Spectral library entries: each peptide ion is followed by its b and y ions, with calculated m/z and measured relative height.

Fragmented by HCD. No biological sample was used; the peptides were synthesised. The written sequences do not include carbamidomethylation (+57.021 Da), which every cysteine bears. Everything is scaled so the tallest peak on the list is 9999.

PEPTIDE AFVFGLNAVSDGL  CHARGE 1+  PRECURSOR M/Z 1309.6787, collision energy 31
189.123(756) (y2); 219.113(3728) (b2); 318.181(6991) (b3); 391.182(1190) (y4); 465.250(1385) (b4);
490.251(1318) (y5); 522.271(4433) (b5); 635.355(3413) (b6); 675.331(810) (y7); 749.398(2151) (b7);
820.435(9999) (b8); 919.504(840) (b9)

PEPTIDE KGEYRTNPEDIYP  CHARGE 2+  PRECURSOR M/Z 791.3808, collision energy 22
116.071(390) (y1); 279.134(972) (y2); 392.218(120) (y3); 538.262(118) (b9^2); 595.775(1279) (b10^2);
652.318(2851) (b11^2); 733.849(9999) (b12^2); 849.421(159) (b7); 1190.544(395) (b10); 1303.628(781) (b11);
1466.691(311) (b12)

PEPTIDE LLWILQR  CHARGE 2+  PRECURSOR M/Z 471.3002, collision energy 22
175.119(227) (y1); 227.175(3342) (b2); 303.178(520) (y2); 358.216(3300) (y5^2); 413.255(1064) (b3);
414.758(594) (y6^2); 416.262(2071) (y3); 526.339(384) (b4); 529.346(2580) (y4); 639.423(109) (b5);
715.425(9999) (y5); 767.481(30) (b6); 828.509(778) (y6)

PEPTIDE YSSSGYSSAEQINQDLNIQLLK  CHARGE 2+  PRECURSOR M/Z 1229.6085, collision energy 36
147.113(5527) (y1); 251.103(5707) (b2); 260.197(6137) (y2); 338.135(1351) (b3); 373.281(6860) (y3);
482.188(3950) (b5); 501.340(9999) (y4); 614.424(5497) (y5); 645.251(923) (b6); 728.466(6982) (y6);
732.284(674) (b7); 841.551(5039) (y7); 956.578(3308) (y8); 1084.636(1543) (y9); 1198.679(6035) (y10);
1311.763(2069) (y11); 1439.822(1279) (y12); 1568.864(1028) (y13); 1639.901(596) (y14); 1726.933(577) (y15);
1813.965(603) (y16)

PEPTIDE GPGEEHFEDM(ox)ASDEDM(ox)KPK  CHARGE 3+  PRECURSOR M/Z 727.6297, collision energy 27
155.081(1979) (b2); 244.166(6943) (y2); 341.146(2396) (b4); 372.261(1483) (y3); 483.216(3994) (y8^2);
518.734(3208) (y9^2); 519.296(4128) (y4); 573.214(5009) (b10^2); 592.252(3181) (y10^2); 608.732(4052) (b11^2);
634.323(2832) (y5); 649.766(2270) (y11^2); 709.762(3513) (b13^2); 763.365(2766) (y6); 831.797(1900) (b15^2);
856.351(2807) (y14^2); 878.392(9999) (y7); 920.872(2881) (y15^2); 965.424(8437) (y8); 998.385(4863) (b9);
1013.904(3596) (y17^2); 1036.462(3652) (y9)

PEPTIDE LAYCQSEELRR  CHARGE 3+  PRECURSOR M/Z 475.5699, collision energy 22
175.119(29) (y1); 185.128(1975) (b2); 222.656(64) (y3^2); 287.177(61) (y4^2); 348.192(124) (b3);
351.698(17) (y5^2); 395.214(155) (y6^2); 444.304(24) (y3); 459.244(529) (y7^2); 508.222(27) (b4);
539.259(1936) (y8^2); 573.347(18) (y4); 620.791(9999) (y9^2); 625.795(14) (b10^2); 636.281(15) (b5);
656.309(4162) (y10^2); 852.356(6) (b7)

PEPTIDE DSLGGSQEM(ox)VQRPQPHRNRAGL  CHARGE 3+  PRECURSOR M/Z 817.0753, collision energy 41
132.102(729) (y1); 203.066(9999) (b2); 316.150(1130) (b3); 343.706(773) (y6^2); 373.172(1214) (b4);
416.262(1841) (y4); 430.193(856) (b5); 460.762(1867) (y8^2); 530.305(2673) (y5); 573.318(5131) (y10^2);
651.369(1014) (y11^2); 715.398(1045) (y12^2); 764.932(2123) (y13^2); 1010.516(798) (y17^2); 1145.629(912) (y10);
1167.596(577) (y21^2)